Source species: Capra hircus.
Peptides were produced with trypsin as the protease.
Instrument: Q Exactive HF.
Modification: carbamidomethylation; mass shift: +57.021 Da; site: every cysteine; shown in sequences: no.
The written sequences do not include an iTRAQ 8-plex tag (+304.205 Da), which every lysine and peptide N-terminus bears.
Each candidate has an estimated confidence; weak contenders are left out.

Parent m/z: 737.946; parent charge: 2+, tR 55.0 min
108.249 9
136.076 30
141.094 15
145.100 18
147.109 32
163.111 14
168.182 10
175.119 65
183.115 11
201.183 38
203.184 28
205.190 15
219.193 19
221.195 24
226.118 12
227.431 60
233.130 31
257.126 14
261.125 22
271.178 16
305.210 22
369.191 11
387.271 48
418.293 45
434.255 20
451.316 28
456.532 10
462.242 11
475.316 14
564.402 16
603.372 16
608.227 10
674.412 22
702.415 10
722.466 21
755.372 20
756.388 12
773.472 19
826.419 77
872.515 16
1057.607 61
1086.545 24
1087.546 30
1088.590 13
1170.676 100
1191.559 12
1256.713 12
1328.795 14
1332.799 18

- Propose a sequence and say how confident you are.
  LGQAVLSDVLR - very strong

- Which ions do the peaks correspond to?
  - y1, 175.119
- int(GQA), 257.126
- y2-17, 271.178
- whole tag, 305.210
- y3, 387.271
- b1, 418.293
- b2, 475.316
- b3, 603.372
- b4, 674.412
- y6, 702.415
- b5, 773.472
- y8, 872.515
- y10, 1057.607
- b9-17, 1170.676

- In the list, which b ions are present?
  b1, b2, b3, b4 and b5.

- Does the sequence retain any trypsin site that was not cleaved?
  Zero missed sites.